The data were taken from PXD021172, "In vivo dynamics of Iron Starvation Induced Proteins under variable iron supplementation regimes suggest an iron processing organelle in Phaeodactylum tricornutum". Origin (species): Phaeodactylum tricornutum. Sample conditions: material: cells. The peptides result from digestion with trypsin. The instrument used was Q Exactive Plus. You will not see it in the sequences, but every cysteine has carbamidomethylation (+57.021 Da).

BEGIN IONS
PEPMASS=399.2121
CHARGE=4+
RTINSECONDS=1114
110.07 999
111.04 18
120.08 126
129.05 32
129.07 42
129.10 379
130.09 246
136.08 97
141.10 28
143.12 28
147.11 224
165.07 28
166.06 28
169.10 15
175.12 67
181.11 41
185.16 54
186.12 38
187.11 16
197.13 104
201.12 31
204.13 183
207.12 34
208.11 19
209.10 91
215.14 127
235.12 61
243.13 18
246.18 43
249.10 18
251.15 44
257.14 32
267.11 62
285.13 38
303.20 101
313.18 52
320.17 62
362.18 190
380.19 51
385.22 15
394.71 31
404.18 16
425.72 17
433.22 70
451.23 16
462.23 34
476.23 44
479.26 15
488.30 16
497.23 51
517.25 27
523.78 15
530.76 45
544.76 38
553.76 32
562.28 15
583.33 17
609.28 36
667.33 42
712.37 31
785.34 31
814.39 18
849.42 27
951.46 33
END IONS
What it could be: {"ELHAPHFHHELVK": 0.99}
Modified residues: none; Calculated monoisotopic mass: 1592.8212 Da; Precursor error: -1.2 ppm; Backbone bonds with an ion: 8 of 12; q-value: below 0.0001; From protein: MI domain-containing protein (PHATRDRAFT_50049, B7GCR5)
Annotation: 110.07: imm H | 120.08: imm F | 129.10: y(1)-H2O | 130.09: y(1)-NH3 | 141.10: int. AP-CO | 147.11: y(1) | 169.10: int. AP | 181.11: int. HA-CO | 207.12: int. PH-CO | 209.10: int. HA | 215.14: a(2) | 235.12: int. PH | 243.13: b(2) | 246.18: y(2) | 249.10: int. HE-H2O | 251.15: int. LH | 257.14: int. HF-CO | 267.11: int. HE | 285.13: int. HF | 313.18: y(5)++ | 362.18: b(3)-H2O | 380.19: b(3) | 394.71: parent-H2O++++ | 433.22: b(4)-H2O | 451.23: b(4) | 476.23: b(8)-H2O++ | 479.26: int. HELV | 488.30: y(4) | 517.25: int. HHEL | 523.78: y(8)++ | 544.76: b(9)-H2O++ | 553.76: b(9)++ | 609.28: b(10)-H2O++ | 667.33: b(6)-H2O | 785.34: int. PHFHHE | 814.39: b(7)-H2O | 951.46: b(8)-H2O